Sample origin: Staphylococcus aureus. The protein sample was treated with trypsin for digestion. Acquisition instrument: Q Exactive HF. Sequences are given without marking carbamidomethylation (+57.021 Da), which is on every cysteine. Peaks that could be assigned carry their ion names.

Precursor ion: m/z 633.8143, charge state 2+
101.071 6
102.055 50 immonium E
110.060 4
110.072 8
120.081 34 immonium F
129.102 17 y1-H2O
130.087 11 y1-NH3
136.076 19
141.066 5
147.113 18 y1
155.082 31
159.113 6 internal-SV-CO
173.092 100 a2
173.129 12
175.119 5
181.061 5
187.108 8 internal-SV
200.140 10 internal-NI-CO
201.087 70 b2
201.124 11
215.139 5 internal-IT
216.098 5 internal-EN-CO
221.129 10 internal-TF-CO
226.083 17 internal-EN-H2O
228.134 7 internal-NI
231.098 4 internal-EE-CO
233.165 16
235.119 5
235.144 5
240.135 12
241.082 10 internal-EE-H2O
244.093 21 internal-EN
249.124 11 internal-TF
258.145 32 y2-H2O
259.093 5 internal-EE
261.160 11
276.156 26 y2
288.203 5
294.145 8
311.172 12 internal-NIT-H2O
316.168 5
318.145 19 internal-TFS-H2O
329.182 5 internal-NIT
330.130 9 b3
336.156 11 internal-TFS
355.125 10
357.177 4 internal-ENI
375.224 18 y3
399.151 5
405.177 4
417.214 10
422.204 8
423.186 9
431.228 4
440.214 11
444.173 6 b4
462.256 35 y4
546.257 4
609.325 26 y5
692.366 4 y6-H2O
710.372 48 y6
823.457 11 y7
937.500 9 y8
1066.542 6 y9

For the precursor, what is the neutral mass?
The neutral mass is 1265.614 Da, from (m/z − 1.00728) × 2.

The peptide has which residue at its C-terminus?
K (lysine).

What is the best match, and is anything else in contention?
1. AEENITFSVEK: 0.99

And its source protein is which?
Large ribosomal subunit protein uL6 (rplF, Q99S36), residues 117 to 127.

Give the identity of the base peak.
The peak at m/z 173.092 comes from a2, that is, the first 2 residues (AE), charge 1+, minus CO.